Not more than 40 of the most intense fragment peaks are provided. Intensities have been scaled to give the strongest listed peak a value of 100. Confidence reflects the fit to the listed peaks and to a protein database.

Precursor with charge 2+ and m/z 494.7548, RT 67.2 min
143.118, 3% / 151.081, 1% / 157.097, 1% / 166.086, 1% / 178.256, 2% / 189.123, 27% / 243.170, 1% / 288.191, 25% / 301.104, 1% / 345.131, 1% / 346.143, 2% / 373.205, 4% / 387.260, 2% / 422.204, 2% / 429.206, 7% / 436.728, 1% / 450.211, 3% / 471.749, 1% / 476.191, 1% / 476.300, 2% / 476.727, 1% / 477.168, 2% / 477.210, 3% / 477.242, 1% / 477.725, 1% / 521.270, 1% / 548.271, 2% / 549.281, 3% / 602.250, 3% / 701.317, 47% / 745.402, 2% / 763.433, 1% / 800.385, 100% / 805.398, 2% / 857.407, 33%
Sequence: LPDM(+15.99)EVVGL (99%)
Calculated mass: 987.4947 Da
Mass error: +0.4 ppm
Matched intensity: 81%
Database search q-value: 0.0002
Species: Homo sapiens
Observed mass: 987.495 Da
Peak labels:
157.097 internal VG
189.123 y2
288.191 y3
387.260 y4
602.250 b5
701.317 b6
800.385 b7
857.407 b8

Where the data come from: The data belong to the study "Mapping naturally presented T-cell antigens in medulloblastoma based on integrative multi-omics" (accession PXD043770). The biological source of the sample is Homo sapiens. Sample details: material: brain tumor tissue; clinical group: medulloblastoma; extract: HLA class I immunoprecipitation (W6/32). Which protease was used? None; the peptides were measured undigested. These are CID spectra acquired on Orbitrap Fusion Lumos.